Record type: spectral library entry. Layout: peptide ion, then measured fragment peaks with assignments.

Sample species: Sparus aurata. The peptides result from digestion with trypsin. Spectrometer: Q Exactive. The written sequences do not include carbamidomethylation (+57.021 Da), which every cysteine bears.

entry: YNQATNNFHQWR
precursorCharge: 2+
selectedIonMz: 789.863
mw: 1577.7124
#peak_mz;I(rel) %;assignment
110.071;15;H immonium
129.102;26;
136.075;100;Y immonium
141.101;32;
147.112;20;
159.091;33;W immonium
169.096;68;
175.118;46;y1
181.096;8;
196.455;10;
200.102;11;QA internal
204.133;10;
226.082;9;
233.090;20;
243.107;21;NQ internal
250.118;12;a2
261.085;19;b2-NH3
268.164;28;
278.112;53;b2
295.139;12;
314.145;8;NQA internal
319.159;23;
359.169;28;
361.196;46;y2
389.143;18;b3-NH3
406.169;26;b3
415.195;13;
432.243;50;
460.182;9;b4-NH3
477.206;16;b4
489.254;46;y3
551.762;10;y8^2
587.279;20;y9^2
618.318;16;
626.313;55;y4
634.288;13;
642.305;12;y10-H2O^2
642.796;29;y10-NH3^2
651.311;12;y10^2
690.318;8;
691.308;12;
699.819;8;y11-NH3^2
713.815;13;
714.316;14;
726.344;8;
772.398;9;
772.839;14;
773.388;26;
781.343;18;p-NH3^2
781.845;24;p-NH3^2+i
887.421;29;y6
958.448;8;
1001.464;47;y7
1003.488;25;
1018.528;8;
1085.493;13;y8-NH3
1102.511;80;y8
1147.568;14;
1156.530;11;y9-NH3
1173.548;61;y9
1284.592;9;
1301.602;29;y10
1310.626;21;
1409.700;11;
Estimated confidence: very high

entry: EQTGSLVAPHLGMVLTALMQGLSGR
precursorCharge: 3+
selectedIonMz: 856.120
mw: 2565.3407
#peak_mz;I(rel) %;assignment
185.164;30;
197.127;27;
201.122;100;
218.148;26;
228.096;23;
229.117;74;
235.117;49;
240.096;66;b2-H2O
258.107;47;b2
260.196;38;
294.179;30;
319.170;28;y3
342.201;24;
393.247;56;
421.242;72;
467.185;46;
488.287;68;
489.279;45;y5
492.279;51;
538.272;25;
563.316;35;
580.269;33;
617.333;45;y6
628.336;76;
653.248;28;
697.346;27;b7-H2O
741.422;27;
748.368;77;y7
766.332;55;
831.415;23;
842.453;33;y16^2
861.458;68;y8
879.409;40;
890.978;28;y17^2
891.478;71;
902.485;23;
917.995;29;
932.492;56;y9
944.499;24;
945.494;37;
968.019;22;
968.519;68;
1016.538;32;
1033.073;22;
1033.540;70;y10
1075.534;25;
1076.518;37;
1091.563;38;
1093.560;23;
1111.591;24;
1112.088;57;
1132.594;27;
1146.625;61;y11
1147.610;32;
1148.578;22;
1155.121;29;y23^2
1218.617;36;
1222.601;46;
1245.696;35;y12
1289.651;22;
1290.652;28;
1433.749;69;y14
1546.834;40;y15
1780.932;26;y17
Estimated confidence: very high

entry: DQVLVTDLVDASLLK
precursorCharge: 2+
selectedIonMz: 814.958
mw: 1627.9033
#peak_mz;I(rel) %;assignment
133.061;26;
147.113;11;y1
181.085;9;
181.222;9;
196.443;11;
227.065;10;b2-NH3
244.092;100;b2
260.445;9;
260.525;9;
267.885;10;
272.455;10;
282.880;9;
311.294;9;
317.038;9;
343.161;47;b3
387.548;12;
442.002;11;
474.810;9;
531.349;12;y5
973.556;13;y9
1074.601;38;y10
1162.853;11;
1173.663;13;y11
1286.756;16;y12
1397.569;11;
1578.489;11;
Estimated confidence: very high

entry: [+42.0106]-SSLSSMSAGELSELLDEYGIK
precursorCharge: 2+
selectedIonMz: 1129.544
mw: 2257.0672
#peak_mz;I(rel) %;assignment
169.096;6;
173.127;7;SL-CO internal
196.455;5;
199.070;16;b2-H2O
201.122;11;SL internal
204.085;5;
217.081;11;b2
219.078;6;SM internal
258.107;6;AGE internal
260.195;8;y2
266.148;5;
270.144;15;SLS-H2O internal
274.090;7;
284.159;19;
288.154;6;SLS internal
294.143;7;
302.169;25;a3
312.154;52;b3-H2O
317.216;28;y3
330.164;100;b3
339.164;5;
375.132;8;
381.174;8;
393.141;5;SSMS internal
399.185;38;b4-H2O
417.195;38;b4
450.196;6;
458.222;5;
465.159;7;DEYG internal
468.206;82;
480.279;34;y4
486.217;72;b5-H2O
504.226;13;b5
591.312;7;y5-H2O
609.320;27;y5
617.256;40;b6-H2O
635.268;8;b6
668.264;6;
686.278;9;
704.286;16;b7-H2O
722.299;14;b7
724.345;47;y6
757.311;5;
775.322;17;b8-H2O
832.345;5;b9-H2O
837.430;34;y7
850.361;9;b9
950.513;32;y8
961.386;5;b10-H2O
979.397;8;b10
1079.555;18;y9
1166.589;59;y10
1279.671;41;y11
1408.713;12;y12
1447.721;5;y13-H2O
1465.732;82;y13
1496.740;5;
1536.766;28;y14
1623.798;46;y15
1754.834;15;y16
1768.135;5;
1841.873;5;y17
1842.872;10;y17+i
1928.900;11;y18
Estimated confidence: very high